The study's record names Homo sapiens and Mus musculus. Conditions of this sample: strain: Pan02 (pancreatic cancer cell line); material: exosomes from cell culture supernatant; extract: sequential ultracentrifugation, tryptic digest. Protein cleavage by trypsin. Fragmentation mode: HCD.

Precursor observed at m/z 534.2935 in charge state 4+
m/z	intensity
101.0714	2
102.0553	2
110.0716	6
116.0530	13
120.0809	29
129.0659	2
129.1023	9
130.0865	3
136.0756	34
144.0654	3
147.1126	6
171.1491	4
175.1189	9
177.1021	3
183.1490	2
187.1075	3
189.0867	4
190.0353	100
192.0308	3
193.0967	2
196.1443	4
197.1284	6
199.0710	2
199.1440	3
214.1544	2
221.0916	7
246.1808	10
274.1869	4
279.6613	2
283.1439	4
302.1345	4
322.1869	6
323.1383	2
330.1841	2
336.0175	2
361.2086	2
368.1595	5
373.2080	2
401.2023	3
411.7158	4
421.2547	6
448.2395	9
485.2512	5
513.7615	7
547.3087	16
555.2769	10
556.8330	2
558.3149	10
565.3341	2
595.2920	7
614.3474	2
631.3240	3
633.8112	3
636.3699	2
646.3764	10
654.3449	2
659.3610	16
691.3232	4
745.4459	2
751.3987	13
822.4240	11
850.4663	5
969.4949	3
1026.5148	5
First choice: QILEREHDLVLPMREVR with an M+1 precursor (0.45)
Neutral mass: 2133.145 Da (M+1 peak)
Annotation: b6-H2O (751.40), y1 (175.12), H immonium (110.07), y2 (274.19), y9^2 (556.83), a2 (214.15), a1 (101.07), E immonium (102.06), y10^2 (614.35)